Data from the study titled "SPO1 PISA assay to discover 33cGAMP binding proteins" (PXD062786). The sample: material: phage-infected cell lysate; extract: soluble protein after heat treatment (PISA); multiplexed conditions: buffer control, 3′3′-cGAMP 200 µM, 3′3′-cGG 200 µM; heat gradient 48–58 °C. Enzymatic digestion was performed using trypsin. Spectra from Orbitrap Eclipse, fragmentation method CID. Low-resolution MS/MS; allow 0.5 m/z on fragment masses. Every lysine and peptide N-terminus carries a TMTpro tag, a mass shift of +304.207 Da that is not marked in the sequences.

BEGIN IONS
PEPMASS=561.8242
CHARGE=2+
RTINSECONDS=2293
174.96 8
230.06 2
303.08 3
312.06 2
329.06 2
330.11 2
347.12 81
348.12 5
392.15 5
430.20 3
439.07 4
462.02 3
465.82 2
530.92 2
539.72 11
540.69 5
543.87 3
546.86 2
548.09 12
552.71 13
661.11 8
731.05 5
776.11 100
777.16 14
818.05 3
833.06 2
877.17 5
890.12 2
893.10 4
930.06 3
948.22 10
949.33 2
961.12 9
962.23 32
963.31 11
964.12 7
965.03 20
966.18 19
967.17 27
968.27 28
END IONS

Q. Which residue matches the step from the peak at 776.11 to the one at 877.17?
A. Spacing 101.06 -> threonine (T), residue mass 101.05.

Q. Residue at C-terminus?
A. R, arginine.

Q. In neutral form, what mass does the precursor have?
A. It comes to 1121.634 Da, via (m/z − 1.00728) × 2.

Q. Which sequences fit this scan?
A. SGVLDTAR
Assignment confidence: very strong

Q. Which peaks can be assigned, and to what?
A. 174.96 = y1, 329.06 = y3-H2O, 347.12 = y3, 392.15 = b1, 462.02 = y4, 548.09 = b3, 552.71 = parent-H2O++, 661.11 = b4, 731.05 = y7, 776.11 = b5, 777.16 = b5 isotope, 877.17 = b6, 948.22 = b7, 949.33 = b7 isotope

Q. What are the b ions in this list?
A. b1, b3, b4, b5, b6 and b7.

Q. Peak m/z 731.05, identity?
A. m/z 731.05 represents y7, namely the last 7 residues (GVLDTAR), charge 1+.

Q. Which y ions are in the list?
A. y1, y3, y4 and y7.